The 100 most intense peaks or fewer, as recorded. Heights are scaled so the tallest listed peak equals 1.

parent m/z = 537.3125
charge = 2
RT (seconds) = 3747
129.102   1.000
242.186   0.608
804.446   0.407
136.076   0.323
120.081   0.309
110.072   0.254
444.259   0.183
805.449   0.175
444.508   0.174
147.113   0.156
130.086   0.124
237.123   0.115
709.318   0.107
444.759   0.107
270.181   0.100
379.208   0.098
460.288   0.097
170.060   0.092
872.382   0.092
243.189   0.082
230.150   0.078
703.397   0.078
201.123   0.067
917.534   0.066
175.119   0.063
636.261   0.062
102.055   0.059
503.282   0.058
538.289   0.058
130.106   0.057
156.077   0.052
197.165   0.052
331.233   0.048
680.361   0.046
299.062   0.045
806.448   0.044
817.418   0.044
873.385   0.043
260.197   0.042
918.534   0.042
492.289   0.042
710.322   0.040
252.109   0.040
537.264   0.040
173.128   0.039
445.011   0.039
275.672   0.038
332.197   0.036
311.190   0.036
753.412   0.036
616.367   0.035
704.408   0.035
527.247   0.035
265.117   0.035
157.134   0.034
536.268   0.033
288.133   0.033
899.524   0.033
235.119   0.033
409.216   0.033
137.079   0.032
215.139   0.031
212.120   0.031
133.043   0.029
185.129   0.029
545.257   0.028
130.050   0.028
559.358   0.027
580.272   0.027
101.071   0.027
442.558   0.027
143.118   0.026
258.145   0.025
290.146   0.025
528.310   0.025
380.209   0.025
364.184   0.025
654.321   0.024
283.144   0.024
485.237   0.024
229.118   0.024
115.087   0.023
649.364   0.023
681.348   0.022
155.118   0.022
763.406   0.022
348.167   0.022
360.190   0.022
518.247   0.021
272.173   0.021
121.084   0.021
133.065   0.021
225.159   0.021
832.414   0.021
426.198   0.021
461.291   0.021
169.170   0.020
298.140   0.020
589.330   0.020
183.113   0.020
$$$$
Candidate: (+57.02)-VLTSLGDAIK [0.90]
Formula: C47H84N12O16
Mass error: -2.2 ppm
Intensity explained: 46%
Bond coverage: 8 of 9
Species: Homo sapiens
Assigned peaks: a1 129.102, a2 242.186, y8 804.446, y8 iso1 805.449, y1 147.113, y1-NH3 130.086, b2 270.181, a2 iso1 243.189, y7 703.397, internal SL 201.123, y9 917.534, y5 503.282, a1 iso1 130.106, y3 331.233, y8 iso2 806.448, y2 260.197, y9 iso1 918.534, internal SL-CO 173.128, y6 616.367, internal AI-CO 157.134, y9-H2O 899.524, internal LT 215.139, internal AI 185.129, internal SLG 258.145, parent-H2O^2 528.310, internal SL-H2O 183.113

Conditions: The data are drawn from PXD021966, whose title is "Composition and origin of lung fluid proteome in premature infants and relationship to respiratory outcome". The sample under study is from Homo sapiens. Sample conditions: material: blood plasma; clinical group: intubated premature infant with lung injury. The proteins underwent trypsin digestion. For these measurements the instrument was Q Exactive and fragmentation was done by HCD.